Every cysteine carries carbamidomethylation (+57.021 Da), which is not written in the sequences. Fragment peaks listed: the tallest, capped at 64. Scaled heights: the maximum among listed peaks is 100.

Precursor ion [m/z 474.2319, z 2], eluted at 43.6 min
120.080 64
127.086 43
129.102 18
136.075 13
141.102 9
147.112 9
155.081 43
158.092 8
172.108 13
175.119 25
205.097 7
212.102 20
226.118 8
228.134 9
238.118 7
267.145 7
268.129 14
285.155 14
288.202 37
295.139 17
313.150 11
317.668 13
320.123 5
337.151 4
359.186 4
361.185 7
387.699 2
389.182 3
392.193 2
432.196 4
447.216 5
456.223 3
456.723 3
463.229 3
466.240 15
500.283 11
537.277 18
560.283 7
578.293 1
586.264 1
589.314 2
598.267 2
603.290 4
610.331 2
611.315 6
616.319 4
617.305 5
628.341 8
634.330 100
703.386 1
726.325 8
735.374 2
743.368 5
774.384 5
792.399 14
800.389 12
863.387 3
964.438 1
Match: FGDQPDIR (very high)
Modified residues: none | Matched intensity: 27% | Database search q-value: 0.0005 | Observed mass: 946.449 Da | Peptide ends: one end was not made by the enzyme | Residues whose order the peaks leave open: P5-D6
Annotation: 120.08 = immonium F | 158.09 = y1-NH3 | 175.12 = y1 | 205.10 = b2 | 288.20 = y2 | 320.12 = b3 | 500.28 = y4 | 610.33 = y5-H2O | 611.32 = y5-NH3 | 628.34 = y5 | 743.37 = y6 | 800.39 = y7

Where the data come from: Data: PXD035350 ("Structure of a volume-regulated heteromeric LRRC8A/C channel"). Organisms in this study: Homo sapiens and Mus musculus. Protein cleavage by trypsin. Measured on Orbitrap Exploris 480.